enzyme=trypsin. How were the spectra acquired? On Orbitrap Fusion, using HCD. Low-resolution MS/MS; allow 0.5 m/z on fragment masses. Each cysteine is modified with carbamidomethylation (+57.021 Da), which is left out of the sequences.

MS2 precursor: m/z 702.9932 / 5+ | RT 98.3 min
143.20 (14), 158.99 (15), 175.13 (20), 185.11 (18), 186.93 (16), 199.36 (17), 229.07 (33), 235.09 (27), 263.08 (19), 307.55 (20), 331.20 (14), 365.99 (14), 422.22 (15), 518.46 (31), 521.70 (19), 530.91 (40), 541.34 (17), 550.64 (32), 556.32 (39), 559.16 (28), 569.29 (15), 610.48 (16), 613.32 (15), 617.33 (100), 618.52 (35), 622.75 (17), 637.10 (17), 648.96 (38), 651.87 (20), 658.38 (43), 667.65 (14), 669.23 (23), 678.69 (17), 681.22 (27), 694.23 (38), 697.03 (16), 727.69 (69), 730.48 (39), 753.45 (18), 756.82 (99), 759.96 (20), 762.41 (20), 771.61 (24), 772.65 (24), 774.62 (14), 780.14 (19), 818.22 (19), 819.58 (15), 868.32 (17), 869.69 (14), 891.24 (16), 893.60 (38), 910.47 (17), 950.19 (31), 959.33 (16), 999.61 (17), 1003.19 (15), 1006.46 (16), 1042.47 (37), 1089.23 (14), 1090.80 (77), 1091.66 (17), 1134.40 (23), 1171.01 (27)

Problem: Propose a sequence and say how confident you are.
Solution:
* HGLPLVIDNTLASPALIRPIEYGADIIVHSTSK: confident

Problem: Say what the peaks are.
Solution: 422.22 y4, 559.16 y5 +H, 658.38 y6 +V, 771.61 y7 +I, 999.61 y9 +DI, 893.60 y16²⁺, 950.19 y17²⁺ +I, 1006.46 y18²⁺ +L, 1042.47 y19²⁺ +A, 1090.80 y20²⁺ +P, 727.69 y20³⁺, 1134.40 y21²⁺ +S, 756.82 y21³⁺, 518.46 b5, 617.33 b6 +V, 730.48 b7 +I, 365.99 b7²⁺, 530.91 b10²⁺ +DNT, 541.34 y5-H2O, 753.45 y7-H2O, 618.52 b6 iso1

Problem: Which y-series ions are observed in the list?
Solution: y4, y5, y6, y7, y9, y16, y17, y18, y19, y20 and y21.

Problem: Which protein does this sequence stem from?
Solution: Aminotransferase class I/II-fold pyridoxal phosphate-dependent enzyme (KEC54_17430, A0AAX3W9V1), residues 179 to 211; the same sequence is also encoded elsewhere (other genes: 1).